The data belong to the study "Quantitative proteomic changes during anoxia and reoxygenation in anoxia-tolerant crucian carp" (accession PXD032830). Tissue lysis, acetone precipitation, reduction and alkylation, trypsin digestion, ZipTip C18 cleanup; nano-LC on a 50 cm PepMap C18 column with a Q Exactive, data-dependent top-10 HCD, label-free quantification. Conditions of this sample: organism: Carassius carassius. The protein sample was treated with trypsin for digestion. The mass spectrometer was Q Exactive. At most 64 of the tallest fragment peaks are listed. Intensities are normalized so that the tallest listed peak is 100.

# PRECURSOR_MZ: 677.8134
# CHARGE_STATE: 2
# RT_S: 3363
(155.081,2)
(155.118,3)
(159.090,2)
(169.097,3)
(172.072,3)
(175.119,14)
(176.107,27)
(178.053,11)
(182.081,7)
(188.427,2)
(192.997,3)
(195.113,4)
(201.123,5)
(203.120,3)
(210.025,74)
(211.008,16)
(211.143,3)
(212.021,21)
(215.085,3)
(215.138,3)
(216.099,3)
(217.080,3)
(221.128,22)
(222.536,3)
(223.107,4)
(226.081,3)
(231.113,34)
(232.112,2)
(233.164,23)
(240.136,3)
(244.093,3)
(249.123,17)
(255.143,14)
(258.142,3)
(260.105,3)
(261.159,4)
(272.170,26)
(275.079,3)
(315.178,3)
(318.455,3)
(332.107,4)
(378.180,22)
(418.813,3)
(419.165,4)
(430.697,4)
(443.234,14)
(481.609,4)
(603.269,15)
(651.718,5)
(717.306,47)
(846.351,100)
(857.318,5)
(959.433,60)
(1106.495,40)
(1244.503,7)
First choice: FTFIENC[Carbamidomethyl]GNPR
Chance of being right: 0.99
Mods: carbamidomethylation on C7
Elemental formula: C59H87N17O18S
Theoretical neutral mass: 1353.6136 Da
Mass error: -1.0 ppm
Explained intensity: 65%
Backbone bonds with an ion: 8 of 10
Neutral mass: 1353.612 Da
Stretches of unproven order: F1-T2, G8-N9
Interpreted peaks:
175.119 y1 +R
272.170 y2 +P
443.234 y4 +GN
603.269 y5 +C[Carbamidomethyl]
717.306 y6 +N
846.351 y7 +E
959.433 y8 +I
1106.495 y9 +F
249.123 b2 +FT
255.143 y2-17
231.113 b2-18
378.180 b3-18
221.128 a2
172.072 internal GN
216.099 internal EN-28
226.081 internal EN-18
233.164 internal FI-28
244.093 internal EN
261.159 internal FI
275.079 internal NC[Carbamidomethyl]